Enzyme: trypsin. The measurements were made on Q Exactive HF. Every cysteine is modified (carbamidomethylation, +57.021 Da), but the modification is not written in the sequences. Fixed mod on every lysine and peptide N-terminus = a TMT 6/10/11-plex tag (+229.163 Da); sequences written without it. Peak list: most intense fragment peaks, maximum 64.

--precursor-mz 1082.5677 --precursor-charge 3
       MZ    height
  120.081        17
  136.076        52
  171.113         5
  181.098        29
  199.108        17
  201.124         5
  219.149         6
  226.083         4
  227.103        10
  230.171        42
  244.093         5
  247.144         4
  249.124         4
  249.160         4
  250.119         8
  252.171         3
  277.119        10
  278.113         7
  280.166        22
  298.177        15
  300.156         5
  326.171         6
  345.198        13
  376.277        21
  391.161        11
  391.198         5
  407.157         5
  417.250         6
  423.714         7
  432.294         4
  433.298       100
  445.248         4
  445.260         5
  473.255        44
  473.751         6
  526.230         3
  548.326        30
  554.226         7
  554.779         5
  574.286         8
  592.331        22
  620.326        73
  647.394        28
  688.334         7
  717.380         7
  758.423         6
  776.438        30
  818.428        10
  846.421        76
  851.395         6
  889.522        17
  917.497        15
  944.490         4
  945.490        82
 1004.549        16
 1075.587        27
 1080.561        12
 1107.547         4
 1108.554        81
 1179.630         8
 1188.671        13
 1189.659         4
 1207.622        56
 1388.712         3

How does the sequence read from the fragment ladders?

The precursor ion (m/z 1082.5677, charge 3+) has a neutral mass of 3244.681 Da.

For the y series, read from the C-terminus and start from water plus a proton (19.018):
y1 376.277: +357.259 = K(+229.16)
y2 433.298: +57.021 = G
y3 548.326: +115.028 = D
y4 647.394: +99.068 = V
y5 776.438: +129.044 = E
y6 889.522: +113.084 = L/I
y7 1004.549: +115.027 = D
y8 1075.587: +71.038 = A
y9 1188.671: +113.084 = L/I
From the end of the y ladder to the whole peptide (MH+): 2057.02 = a gap that this step does not resolve

In the b series, reading runs from the N-terminus and begins at a proton (1.007):
b1 345.198: +344.191 = D with the terminal +229.16
b2 473.255: +128.057 = Q
b3 620.326: +147.071 = F
b4 717.380: +97.054 = P
b5 846.421: +129.041 = E
b6 945.490: +99.069 = V
b7 1108.554: +163.064 = Y
b8 1207.622: +99.068 = V

Given the precursor mass, the b ion at 1207.622 and the y ion at 1188.671 break bonds that are 850.40 apart: a gap that this step does not resolve

From these steps alone: DQFPEVYV[gap 850.40]LADLEVDGK. I and L are not distinguished.

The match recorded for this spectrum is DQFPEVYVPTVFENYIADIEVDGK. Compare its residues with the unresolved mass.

- PTVFENY: calculated 850.386, observed 850.40
Peptide mass: 3244.659 Da (calculated).

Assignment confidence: 0.99
Annotated peaks:
ion	m/z
imm(F)	120.081
imm(Y)	136.076
internal-PT-CO	171.113
internal-PT-H2O	181.098
internal-PT	199.108
internal-TV	201.124
internal-VF-CO	219.149
internal-EN-H2O	226.083
internal-PE	227.103
cleaved tag	230.171
internal-EN	244.093
internal-VF	247.144
internal-FE-CO	249.124
internal-NY-CO	250.119
internal-FE	277.119
internal-NY	278.113
internal-VPT-H2O	280.166
internal-VPT	298.177
internal-IAD	300.156
internal-PEV	326.171
b1	345.198
y1	376.277
internal-FEN	391.161
internal-NYI	391.198
internal-ENY	407.157
y2	433.298
internal-PTVF	445.248
y6++	445.260
b2	473.255
y3	548.326
internal-FENY	554.226
internal-PTVFE	574.286
a3	592.331
b3	620.326
y4	647.394
internal-PTVFEN	688.334
b4	717.380
y5-H2O	758.423
y5	776.438
a5	818.428
b5	846.421
y6	889.522
a6	917.497
b6	945.490
y7	1004.549
y8	1075.587
a7	1080.561
b7	1108.554
a8	1179.630
y9	1188.671
b8	1207.622